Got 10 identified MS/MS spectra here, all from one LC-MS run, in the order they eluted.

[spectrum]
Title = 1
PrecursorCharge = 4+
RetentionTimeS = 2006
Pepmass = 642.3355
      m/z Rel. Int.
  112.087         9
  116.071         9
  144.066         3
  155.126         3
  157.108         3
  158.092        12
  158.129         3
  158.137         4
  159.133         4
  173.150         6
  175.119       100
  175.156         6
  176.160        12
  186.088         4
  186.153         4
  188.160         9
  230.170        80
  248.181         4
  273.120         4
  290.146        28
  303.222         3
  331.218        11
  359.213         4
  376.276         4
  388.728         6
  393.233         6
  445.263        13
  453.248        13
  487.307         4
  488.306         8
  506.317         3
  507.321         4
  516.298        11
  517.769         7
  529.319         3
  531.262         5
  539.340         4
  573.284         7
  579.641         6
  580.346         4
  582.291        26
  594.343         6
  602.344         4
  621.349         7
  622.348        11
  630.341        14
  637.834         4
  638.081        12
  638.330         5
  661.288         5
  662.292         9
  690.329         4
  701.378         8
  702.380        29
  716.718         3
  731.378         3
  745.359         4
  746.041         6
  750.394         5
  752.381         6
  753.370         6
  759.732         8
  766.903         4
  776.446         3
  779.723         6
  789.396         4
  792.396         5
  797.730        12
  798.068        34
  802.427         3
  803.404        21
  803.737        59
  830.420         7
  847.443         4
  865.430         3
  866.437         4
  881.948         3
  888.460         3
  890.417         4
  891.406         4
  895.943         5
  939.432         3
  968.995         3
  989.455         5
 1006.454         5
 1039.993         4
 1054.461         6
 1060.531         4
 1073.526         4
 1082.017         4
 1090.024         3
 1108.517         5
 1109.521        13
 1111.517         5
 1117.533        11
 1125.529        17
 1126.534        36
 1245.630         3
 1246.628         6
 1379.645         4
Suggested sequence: [+229.1629]-TNANAEK[+229.1629]TDEEEK[+229.1629]EDR (confidence 99%)
Precursor error: +0.1 ppm
Share of listed intensity explained: 56%
Bonds covered: 14 of 15
Annotated peaks:
- R-NH3 immonium, 112.09
- y(1)-H2O, 157.11
- y(1)-NH3, 158.09
- y(1), 175.12
- internal-NA, 186.09
- tag ion, 230.17
- y(2)-NH3, 273.12
- y(2), 290.15
- a(1), 303.22
- b(1), 331.22
- y(4)++, 388.73
- b(2), 445.26
- y(5)++, 453.25
- internal-EK[+229.1629], 487.31
- a(3), 488.31
- b(3), 516.30
- y(6)++, 517.77
- y(7)-H2O++, 573.28
- y(10)+++, 579.64
- y(7)++, 582.29
- b(7)++, 594.34
- a(4), 602.34
- b(4), 630.34
- prec-H2O++++, 637.83
- prec-NH3++++, 638.08
- prec-NH3++++ M+1, 638.33
- y(9)++, 690.33
- b(5), 701.38
- b(9)++, 702.38
- b(13)+++, 716.72
- internal-EK[+229.1629]ED, 731.38
- y(15)+++, 746.04
- b(14)+++, 759.73
- b(10)++, 766.90
- y(4), 776.45
- b(15)+++, 798.07
- a(6), 802.43
- b(6), 830.42
- y(5)-NH3, 888.46
- b(12)++, 895.94
- y(12)++, 969.00
- y(9), 1379.65

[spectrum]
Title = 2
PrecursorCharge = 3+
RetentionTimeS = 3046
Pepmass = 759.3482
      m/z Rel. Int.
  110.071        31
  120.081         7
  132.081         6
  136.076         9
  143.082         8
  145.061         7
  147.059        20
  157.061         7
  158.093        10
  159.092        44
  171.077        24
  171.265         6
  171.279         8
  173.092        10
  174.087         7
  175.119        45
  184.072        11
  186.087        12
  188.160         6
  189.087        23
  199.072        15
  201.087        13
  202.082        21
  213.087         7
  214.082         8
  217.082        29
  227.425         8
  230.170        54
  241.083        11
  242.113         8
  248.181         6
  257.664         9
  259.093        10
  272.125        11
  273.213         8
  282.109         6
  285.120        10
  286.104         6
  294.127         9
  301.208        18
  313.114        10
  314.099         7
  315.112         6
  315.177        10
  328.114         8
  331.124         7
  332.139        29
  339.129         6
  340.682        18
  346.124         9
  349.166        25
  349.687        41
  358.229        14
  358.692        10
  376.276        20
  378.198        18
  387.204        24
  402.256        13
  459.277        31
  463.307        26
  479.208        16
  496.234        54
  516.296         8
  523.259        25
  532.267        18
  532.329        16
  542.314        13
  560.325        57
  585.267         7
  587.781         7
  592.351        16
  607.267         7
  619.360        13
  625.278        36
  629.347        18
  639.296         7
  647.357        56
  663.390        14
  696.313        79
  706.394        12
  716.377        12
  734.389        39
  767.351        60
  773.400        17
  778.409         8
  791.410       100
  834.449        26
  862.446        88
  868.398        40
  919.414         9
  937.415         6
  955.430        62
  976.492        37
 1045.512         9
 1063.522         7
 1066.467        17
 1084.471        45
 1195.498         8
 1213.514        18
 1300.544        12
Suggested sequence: [+229.1629]-ATGTSSGANSEESTAAEFC[+71.0371]R (confidence 90%)
Annotated peaks:
- F immonium, 120.08
- internal-AA, 143.08
- internal-SG, 145.06
- y(1)-NH3, 158.09
- internal-TS-H2O, 171.08
- internal-TA, 173.09
- internal-NS-CO, 174.09
- y(1), 175.12
- internal-NS-H2O, 184.07
- internal-AN, 186.09
- internal-TS, 189.09
- internal-SE-H2O, 199.07
- internal-AE, 201.09
- internal-NS, 202.08
- internal-SE, 217.08
- tag ion, 230.17
- internal-EE-H2O, 241.08
- internal-EE, 259.09
- internal-AAE, 272.13
- a(1), 273.21
- b(1), 301.21
- internal-NSE-H2O, 313.11
- internal-SEE-H2O, 328.11
- internal-NSE, 331.12
- y(2)-NH3, 332.14
- internal-SEE, 346.12
- y(2), 349.17
- b(2), 402.26
- b(3), 459.28
- y(3)-NH3, 479.21
- y(3), 496.23
- a(4), 532.33
- b(4)-H2O, 542.31
- b(4), 560.33
- y(10)++, 607.27
- a(5), 619.36
- y(4), 625.28
- b(5)-H2O, 629.35
- b(5), 647.36
- y(5), 696.31
- a(6), 706.39
- b(6)-H2O, 716.38
- b(6), 734.39
- y(6), 767.35
- b(7)-H2O, 773.40
- b(7), 791.41
- a(8), 834.45
- b(8), 862.45
- y(7), 868.40
- y(8)-H2O, 937.42
- y(8), 955.43
- b(9), 976.49
- b(10)-H2O, 1045.51
- b(10), 1063.52
- y(9)-H2O, 1066.47
- y(9), 1084.47
- y(10)-H2O, 1195.50
- y(10), 1213.51
- y(11), 1300.54

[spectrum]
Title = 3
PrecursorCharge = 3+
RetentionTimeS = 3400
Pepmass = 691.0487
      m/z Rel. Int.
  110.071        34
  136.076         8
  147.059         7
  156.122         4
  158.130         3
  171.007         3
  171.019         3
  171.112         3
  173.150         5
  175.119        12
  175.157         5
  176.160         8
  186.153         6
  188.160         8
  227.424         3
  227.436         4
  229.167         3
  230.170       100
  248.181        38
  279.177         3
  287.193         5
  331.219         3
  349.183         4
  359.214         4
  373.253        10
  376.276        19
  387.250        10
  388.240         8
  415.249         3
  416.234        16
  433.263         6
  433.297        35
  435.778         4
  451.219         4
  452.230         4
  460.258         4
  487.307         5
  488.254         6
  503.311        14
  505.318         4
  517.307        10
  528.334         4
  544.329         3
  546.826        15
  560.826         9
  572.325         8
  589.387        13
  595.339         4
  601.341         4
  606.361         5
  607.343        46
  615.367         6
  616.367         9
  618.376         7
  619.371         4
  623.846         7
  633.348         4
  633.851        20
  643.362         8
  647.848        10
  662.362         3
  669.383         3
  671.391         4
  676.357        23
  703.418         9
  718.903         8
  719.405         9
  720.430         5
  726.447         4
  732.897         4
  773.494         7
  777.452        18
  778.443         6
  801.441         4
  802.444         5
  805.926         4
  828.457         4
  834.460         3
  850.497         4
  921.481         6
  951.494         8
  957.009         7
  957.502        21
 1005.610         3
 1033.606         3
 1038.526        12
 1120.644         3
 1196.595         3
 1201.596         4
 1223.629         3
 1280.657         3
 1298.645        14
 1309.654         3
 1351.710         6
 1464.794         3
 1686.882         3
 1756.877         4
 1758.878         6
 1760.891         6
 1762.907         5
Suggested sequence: [+229.1629]-GEK[+229.1629]PYSC[+71.0371]GIC[+71.0371]GK[+229.1629] (confidence 90%)
Annotated peaks:
- Y immonium, 136.08
- tag ion, 230.17
- b(1), 287.19
- y(1), 376.28
- b(3)++, 387.25
- a(2), 388.24
- b(2), 416.23
- y(2), 433.30
- b(4)++, 435.78
- b(5)++, 517.31
- b(6)++, 560.83
- y(3), 607.34
- b(7)++, 647.85
- b(8)++, 676.36
- y(4), 720.43
- b(9)++, 732.90
- b(3), 773.49
- y(5), 777.45
- y(10)++, 828.46
- y(6), 951.49
- a(5), 1005.61
- b(5), 1033.61
- y(7), 1038.53
- b(6), 1120.64
- y(8), 1201.60
- y(9), 1298.65
- b(8), 1351.71
- b(9), 1464.79

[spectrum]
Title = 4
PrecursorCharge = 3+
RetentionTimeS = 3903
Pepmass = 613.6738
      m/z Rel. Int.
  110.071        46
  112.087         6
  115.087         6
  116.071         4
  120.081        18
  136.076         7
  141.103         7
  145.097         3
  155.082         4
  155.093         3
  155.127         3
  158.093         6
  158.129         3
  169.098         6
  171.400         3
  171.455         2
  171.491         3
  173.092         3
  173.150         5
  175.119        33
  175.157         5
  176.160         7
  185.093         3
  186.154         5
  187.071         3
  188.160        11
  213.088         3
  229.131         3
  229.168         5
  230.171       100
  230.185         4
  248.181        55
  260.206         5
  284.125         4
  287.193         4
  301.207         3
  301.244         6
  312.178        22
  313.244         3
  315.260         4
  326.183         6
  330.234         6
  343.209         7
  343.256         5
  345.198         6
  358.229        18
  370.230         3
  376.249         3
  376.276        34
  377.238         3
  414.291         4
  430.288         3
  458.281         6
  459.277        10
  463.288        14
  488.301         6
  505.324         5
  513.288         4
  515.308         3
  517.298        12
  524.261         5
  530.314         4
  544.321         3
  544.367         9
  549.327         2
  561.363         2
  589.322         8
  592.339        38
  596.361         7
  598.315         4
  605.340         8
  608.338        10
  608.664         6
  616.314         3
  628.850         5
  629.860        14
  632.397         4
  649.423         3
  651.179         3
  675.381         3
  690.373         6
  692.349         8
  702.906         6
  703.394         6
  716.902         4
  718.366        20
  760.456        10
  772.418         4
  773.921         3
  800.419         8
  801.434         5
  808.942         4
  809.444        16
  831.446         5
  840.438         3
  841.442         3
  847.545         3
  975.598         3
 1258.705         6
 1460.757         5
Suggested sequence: [+229.1629]-GM[+15.9949]FPGEQFK[+229.1629]PAR (confidence 90%)
Precursor error: +4.4 ppm
Share of listed intensity explained: 33%
Bonds covered: 6 of 11
Annotated peaks:
- R-NH3 immonium, 112.09
- F immonium, 120.08
- y(1)-NH3, 158.09
- y(1), 175.12
- y(2)-NH3, 229.13
- tag ion, 230.17
- b(1), 287.19
- y(3)-NH3, 326.18
- y(3), 343.21
- b(2)-CH4SO, 370.23
- y(6)++, 488.30
- b(3)-CH4SO, 517.30
- prec-CH4SO+++, 592.34
- y(9)++, 629.86
- y(10)++, 703.39
- b(6)-CH4SO, 800.42
- y(6), 975.60
- y(9), 1258.71

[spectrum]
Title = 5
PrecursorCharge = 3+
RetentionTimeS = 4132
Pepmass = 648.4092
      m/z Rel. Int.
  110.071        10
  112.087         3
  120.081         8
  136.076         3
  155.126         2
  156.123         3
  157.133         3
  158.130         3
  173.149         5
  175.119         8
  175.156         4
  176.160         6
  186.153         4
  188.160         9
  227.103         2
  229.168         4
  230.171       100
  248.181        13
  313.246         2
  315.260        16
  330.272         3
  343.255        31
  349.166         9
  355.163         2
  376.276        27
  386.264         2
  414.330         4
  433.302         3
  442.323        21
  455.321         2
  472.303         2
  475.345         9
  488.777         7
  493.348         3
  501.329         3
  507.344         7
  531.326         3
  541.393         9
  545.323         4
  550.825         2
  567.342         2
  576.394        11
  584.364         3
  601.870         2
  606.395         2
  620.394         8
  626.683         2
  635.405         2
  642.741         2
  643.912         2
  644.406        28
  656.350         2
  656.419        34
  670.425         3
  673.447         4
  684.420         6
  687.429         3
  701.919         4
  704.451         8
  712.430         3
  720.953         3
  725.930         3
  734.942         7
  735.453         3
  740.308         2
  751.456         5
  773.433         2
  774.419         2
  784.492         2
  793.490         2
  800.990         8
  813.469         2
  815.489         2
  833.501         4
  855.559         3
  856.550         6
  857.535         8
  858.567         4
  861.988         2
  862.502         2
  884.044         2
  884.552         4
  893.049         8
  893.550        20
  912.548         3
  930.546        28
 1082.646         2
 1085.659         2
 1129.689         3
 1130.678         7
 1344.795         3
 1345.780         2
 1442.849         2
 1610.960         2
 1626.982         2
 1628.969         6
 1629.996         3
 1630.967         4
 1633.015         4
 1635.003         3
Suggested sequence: [+229.1629]-LVVDK[+229.1629]PEQTVK[+229.1629] (confidence 99%)
Precursor error: -0.7 ppm
Share of listed intensity explained: 59%
Bonds covered: 10 of 10
Annotated peaks:
- internal-PE, 227.10
- tag ion, 230.17
- a(1), 315.26
- b(1), 343.26
- internal-PEQ, 355.16
- y(1), 376.28
- a(2), 414.33
- b(2), 442.32
- internal-K[+229.1629]P, 455.32
- y(2), 475.35
- b(5)++, 507.34
- b(3), 541.39
- y(3), 576.39
- internal-K[+229.1629]PE, 584.36
- b(7)++, 620.39
- y(7)-H2O++, 635.41
- prec-NH3+++, 642.74
- y(7)++, 644.41
- b(4), 656.42
- b(8)++, 684.42
- y(4)-NH3, 687.43
- y(8)++, 701.92
- y(4), 704.45
- b(9)++, 734.94
- y(9)++, 751.46
- y(10)++, 800.99
- y(5)-H2O, 815.49
- y(5), 833.50
- y(6), 930.55

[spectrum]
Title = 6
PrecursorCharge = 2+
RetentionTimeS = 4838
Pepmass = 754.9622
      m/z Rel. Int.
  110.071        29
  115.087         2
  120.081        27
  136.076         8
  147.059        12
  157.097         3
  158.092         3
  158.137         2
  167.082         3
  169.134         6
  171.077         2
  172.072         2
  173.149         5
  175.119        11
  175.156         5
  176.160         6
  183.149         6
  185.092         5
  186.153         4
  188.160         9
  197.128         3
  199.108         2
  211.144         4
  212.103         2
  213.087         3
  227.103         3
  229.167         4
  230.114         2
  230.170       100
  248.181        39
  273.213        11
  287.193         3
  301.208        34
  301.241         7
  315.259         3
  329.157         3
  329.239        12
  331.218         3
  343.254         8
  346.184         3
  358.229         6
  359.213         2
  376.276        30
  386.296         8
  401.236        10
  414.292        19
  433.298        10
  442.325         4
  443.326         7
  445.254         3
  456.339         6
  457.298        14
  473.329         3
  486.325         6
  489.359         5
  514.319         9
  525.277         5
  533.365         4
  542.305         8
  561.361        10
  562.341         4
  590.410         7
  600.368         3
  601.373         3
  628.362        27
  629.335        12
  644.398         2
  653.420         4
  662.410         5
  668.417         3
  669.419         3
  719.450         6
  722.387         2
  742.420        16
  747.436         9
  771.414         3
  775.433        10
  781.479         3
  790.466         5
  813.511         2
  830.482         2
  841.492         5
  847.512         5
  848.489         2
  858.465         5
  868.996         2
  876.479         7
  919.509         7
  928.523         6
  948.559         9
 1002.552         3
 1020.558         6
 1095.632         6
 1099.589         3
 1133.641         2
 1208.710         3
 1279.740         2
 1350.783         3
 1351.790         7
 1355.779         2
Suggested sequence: [+229.1629]-AIFTQETIK[+229.1629] (confidence 99%)
Precursor error: +5.5 ppm
Share of listed intensity explained: 40%
Bonds covered: 8 of 8
Annotated peaks:
- F immonium, 120.08
- tag ion, 230.17
- a(1), 273.21
- b(1), 301.21
- y(1), 376.28
- a(2), 386.30
- b(2), 414.29
- y(2), 489.36
- a(3), 533.37
- b(3), 561.36
- y(3), 590.41
- b(4)-H2O, 644.40
- b(4), 662.41
- y(4), 719.45
- b(5), 790.47
- y(5)-NH3, 830.48
- y(5), 847.51
- b(6), 919.51
- y(6), 948.56
- b(7)-H2O, 1002.55
- b(7), 1020.56
- y(7), 1095.63
- b(8), 1133.64
- y(8), 1208.71

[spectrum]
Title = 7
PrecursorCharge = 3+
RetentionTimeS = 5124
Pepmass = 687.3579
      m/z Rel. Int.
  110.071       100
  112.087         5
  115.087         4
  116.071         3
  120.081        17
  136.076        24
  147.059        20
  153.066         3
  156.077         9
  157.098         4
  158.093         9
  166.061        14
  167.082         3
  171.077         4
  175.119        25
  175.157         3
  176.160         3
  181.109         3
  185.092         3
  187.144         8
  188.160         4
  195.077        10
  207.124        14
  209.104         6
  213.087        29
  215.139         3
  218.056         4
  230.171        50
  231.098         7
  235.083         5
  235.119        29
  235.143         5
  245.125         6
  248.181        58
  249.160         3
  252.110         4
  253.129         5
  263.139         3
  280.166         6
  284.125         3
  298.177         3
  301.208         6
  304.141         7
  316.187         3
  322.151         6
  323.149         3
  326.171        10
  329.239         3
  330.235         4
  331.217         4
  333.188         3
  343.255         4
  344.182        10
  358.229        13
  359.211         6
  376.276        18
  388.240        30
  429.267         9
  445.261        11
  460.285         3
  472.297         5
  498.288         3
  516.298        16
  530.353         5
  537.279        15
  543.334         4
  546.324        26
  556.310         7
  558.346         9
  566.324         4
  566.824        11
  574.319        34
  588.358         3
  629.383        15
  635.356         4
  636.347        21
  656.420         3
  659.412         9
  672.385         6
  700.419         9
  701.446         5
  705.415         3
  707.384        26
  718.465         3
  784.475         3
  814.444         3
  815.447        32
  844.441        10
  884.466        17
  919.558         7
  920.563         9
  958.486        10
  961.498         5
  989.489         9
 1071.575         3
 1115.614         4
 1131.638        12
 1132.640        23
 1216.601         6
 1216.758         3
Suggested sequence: [+229.1629]-QASLADC[+71.0371]LNHAVGFASR (confidence 90%)
Annotated peaks:
- H immonium, 110.07
- R-NH3 immonium, 112.09
- F immonium, 120.08
- y(1)-NH3, 158.09
- y(1), 175.12
- tag ion, 230.17
- y(2)-NH3, 245.13
- internal-NHA, 323.15
- a(1), 330.24
- y(3), 333.19
- b(1), 358.23
- b(2), 429.27
- b(3)-H2O, 498.29
- b(3), 516.30
- y(5), 537.28
- b(4), 629.38
- y(6), 636.35
- b(5), 700.42
- y(7), 707.38
- b(6), 815.45
- y(8), 844.44
- y(9), 958.49
- a(7), 961.50
- b(7), 989.49
- y(10), 1071.58

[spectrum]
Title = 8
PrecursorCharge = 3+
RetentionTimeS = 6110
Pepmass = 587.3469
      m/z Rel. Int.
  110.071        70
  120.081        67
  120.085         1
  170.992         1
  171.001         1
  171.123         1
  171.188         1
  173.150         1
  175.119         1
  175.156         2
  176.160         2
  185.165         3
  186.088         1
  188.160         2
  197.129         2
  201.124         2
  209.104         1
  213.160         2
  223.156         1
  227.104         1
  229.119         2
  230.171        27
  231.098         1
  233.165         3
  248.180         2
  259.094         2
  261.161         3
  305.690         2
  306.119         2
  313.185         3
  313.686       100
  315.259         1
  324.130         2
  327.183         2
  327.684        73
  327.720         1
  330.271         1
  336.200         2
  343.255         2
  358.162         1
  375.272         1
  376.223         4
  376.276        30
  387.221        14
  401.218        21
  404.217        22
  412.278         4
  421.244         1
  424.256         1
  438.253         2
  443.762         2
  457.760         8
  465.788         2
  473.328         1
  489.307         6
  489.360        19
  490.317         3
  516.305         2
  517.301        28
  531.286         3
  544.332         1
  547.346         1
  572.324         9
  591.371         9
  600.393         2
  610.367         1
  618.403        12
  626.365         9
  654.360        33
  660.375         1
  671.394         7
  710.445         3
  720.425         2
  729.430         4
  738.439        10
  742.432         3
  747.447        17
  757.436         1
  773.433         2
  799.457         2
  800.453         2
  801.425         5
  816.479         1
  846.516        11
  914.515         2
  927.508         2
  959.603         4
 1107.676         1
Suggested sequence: [+229.1629]-C[+71.0371]LHFLVEELK[+229.1629] (confidence 90%)
Annotated peaks:
- H immonium, 110.07
- F immonium, 120.08
- internal-LV-CO, 185.17
- internal-VE-CO, 201.12
- internal-LV, 213.16
- internal-VE, 229.12
- tag ion, 230.17
- internal-EE-CO, 231.10
- internal-FL-CO, 233.17
- internal-EE, 259.09
- internal-FL, 261.16
- b(3)++, 327.68
- internal-VEE, 358.16
- a(1), 376.22
- y(1), 376.28
- b(4)++, 401.22
- b(1), 404.22
- b(5)++, 457.76
- a(2), 489.31
- y(2), 489.36
- b(2), 517.30
- y(3)-H2O, 600.39
- y(3), 618.40
- a(3), 626.37
- b(3), 654.36
- y(4)-H2O, 729.43
- y(4), 747.45
- a(4), 773.43
- b(4), 801.43
- y(5), 846.52
- b(5), 914.52
- y(6), 959.60

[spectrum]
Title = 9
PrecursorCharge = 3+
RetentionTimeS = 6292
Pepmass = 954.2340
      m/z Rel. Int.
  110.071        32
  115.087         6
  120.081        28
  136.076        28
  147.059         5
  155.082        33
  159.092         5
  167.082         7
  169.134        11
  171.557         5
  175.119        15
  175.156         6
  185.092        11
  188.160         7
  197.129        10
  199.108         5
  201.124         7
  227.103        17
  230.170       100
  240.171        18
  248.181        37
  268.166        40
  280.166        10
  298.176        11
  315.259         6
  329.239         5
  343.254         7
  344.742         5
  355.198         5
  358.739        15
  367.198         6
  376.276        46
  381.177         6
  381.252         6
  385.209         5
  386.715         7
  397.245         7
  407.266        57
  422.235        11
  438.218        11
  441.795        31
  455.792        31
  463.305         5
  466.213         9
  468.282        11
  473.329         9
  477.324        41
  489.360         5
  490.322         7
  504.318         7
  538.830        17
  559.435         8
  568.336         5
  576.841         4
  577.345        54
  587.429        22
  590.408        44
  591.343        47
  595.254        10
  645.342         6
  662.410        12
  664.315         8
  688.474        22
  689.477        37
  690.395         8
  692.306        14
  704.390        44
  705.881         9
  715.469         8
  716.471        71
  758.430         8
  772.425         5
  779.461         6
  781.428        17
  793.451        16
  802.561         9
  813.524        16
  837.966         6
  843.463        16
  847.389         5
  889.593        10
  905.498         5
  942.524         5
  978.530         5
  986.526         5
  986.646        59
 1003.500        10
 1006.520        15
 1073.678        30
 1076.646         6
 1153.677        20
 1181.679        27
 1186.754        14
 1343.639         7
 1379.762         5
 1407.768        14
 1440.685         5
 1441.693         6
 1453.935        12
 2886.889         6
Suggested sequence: [+229.1629]-K[+229.1629]EPPPC[+71.0371]PEPGILSPSIVLTK[+229.1629] (confidence 90%)
Annotated peaks:
- internal-PG, 155.08
- internal-SP-H2O, 167.08
- internal-SP, 185.09
- internal-EP-CO, 199.11
- internal-LS, 201.12
- internal-EP, 227.10
- tag ion, 230.17
- internal-PGI, 268.17
- internal-LSP-H2O, 280.17
- internal-LSP, 298.18
- b(2)++, 358.74
- y(1), 376.28
- internal-PEPG, 381.18
- internal-PGIL, 381.25
- internal-LSPS, 385.21
- internal-PSIV, 397.25
- b(3)++, 407.27
- b(4)++, 455.79
- internal-PPPC[+71.0371], 466.21
- internal-PGILS, 468.28
- y(2), 477.32
- b(5)++, 504.32
- a(1), 559.44
- b(1), 587.43
- y(3), 590.41
- b(6)++, 591.34
- internal-PPC[+71.0371]PE, 595.25
- a(2), 688.47
- y(4), 689.48
- internal-PPPC[+71.0371]PE, 692.31
- b(8)++, 704.39
- b(2), 716.47
- b(10)-H2O++, 772.43
- b(10)++, 781.43
- y(5), 802.56
- b(3), 813.52
- b(11)++, 837.97
- y(6), 889.59
- y(7), 986.65
- y(8), 1073.68
- a(6), 1153.68
- b(6), 1181.68
- y(9), 1186.75
- b(8), 1407.77

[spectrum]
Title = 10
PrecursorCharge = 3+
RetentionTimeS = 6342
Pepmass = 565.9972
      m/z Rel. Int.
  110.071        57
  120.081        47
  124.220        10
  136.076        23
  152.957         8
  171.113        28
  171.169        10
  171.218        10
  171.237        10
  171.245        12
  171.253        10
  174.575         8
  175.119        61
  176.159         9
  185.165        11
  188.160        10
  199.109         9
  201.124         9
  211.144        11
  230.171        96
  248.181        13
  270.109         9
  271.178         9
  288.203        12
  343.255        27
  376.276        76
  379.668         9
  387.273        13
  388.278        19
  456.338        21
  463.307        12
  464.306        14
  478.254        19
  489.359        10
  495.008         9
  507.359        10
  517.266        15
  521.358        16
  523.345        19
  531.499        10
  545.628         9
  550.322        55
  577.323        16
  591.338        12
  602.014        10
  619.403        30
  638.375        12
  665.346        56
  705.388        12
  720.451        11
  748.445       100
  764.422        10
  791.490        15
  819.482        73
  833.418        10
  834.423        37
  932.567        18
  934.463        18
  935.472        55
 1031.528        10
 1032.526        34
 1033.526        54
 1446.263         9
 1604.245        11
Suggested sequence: [+229.1629]-LLYEALVDC[+71.0371]K[+229.1629] (confidence 90%)
Annotated peaks:
- Y immonium, 136.08
- tag ion, 230.17
- b(1), 343.26
- y(1), 376.28
- b(2), 456.34
- y(2), 550.32
- b(3), 619.40
- y(3), 665.35
- a(4), 720.45
- b(4), 748.45
- y(4), 764.42
- a(5), 791.49
- b(5), 819.48
- b(6), 932.57

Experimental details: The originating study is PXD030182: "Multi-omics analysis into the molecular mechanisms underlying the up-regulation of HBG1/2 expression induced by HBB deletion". Organism(s): Homo sapiens. FASP trypsin digestion, 6-plex TMT labelling, HPLC peptide fractionation, TiO2 phosphopeptide enrichment; nano-LC (EASY-nLC 1000) C18 gradient with formic acid/acetonitrile, Orbitrap Exploris 480, DDA top-15 HCD. Sample details: strain: HUDEP2; material: cells; mixed conditions: wild type and HBB knockout. Digestion enzyme: trypsin. The peptide ions were fragmented by HCD.